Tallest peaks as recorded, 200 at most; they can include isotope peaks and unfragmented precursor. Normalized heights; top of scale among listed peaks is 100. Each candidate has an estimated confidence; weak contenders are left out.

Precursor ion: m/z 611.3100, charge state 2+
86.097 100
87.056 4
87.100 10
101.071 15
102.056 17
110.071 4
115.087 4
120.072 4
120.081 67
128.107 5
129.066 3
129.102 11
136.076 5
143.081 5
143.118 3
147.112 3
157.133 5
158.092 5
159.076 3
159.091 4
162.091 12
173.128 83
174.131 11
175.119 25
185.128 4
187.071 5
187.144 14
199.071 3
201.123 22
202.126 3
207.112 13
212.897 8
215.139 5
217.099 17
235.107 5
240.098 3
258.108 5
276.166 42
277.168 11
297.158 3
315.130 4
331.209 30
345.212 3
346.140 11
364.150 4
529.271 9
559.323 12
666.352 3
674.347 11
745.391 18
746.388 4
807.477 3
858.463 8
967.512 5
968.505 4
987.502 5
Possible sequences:
* FSELADLDGVR [secure, 99%]
Monoisotopic mass: 1220.6037 Da | Precursor mass error: +1.4 ppm | Intensity explained: 51% | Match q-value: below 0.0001 | Precursor neutral mass: 1220.605 Da
Ions assigned: 86.097 imm L/I, 87.100 imm L/I+i, 102.056 imm E, 120.081 imm F, 157.133 LA-CO internal, 158.092 y1-NH3, 159.076 AD-CO internal, 175.119 y1, 185.128 LA internal, 187.071 AD internal, 207.112 a2, 217.099 b2-H2O, 235.107 b2, 331.209 y3, 346.140 b3-H2O, 364.150 b3, 559.323 y5, 674.347 y6, 858.463 y8, 987.502 y9

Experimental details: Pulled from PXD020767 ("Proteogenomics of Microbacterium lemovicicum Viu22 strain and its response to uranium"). Sampled organism(s): Microbacterium sp. LEw-1055. Sample conditions: strain: Viu22. For digestion, trypsin was used. Measured on Q Exactive HF.